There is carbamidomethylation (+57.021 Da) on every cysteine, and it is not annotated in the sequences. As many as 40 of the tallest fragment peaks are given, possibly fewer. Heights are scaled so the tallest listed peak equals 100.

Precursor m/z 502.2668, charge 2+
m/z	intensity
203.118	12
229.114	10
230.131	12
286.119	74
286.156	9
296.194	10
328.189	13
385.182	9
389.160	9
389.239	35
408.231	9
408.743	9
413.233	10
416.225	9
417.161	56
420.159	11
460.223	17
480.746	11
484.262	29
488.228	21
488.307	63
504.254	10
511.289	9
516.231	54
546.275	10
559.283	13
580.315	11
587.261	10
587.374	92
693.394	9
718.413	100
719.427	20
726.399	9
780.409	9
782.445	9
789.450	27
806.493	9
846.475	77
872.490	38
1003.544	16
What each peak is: 286.119 -> b_3; 389.239 -> y_3; 417.161 -> b_4; 488.307 -> y_4; 516.231 -> b_5; 587.374 -> y_5; 718.413 -> y_6; 789.450 -> y_7; 846.475 -> y_8
Candidate peptides:
  (+26.02)-MGAMVVELK | 90%
Bond coverage: 6 of 8 | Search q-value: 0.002 | Stretches of unproven order: E7-K9

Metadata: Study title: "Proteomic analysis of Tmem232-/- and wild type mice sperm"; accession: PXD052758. In terms of species, the sample is from Mus musculus. Digestion of the proteins employed trypsin. The instrument in this experiment was timsTOF Pro. Multiply charged fragments may be listed at their singly charged m/z, since the data were charge-deconvoluted.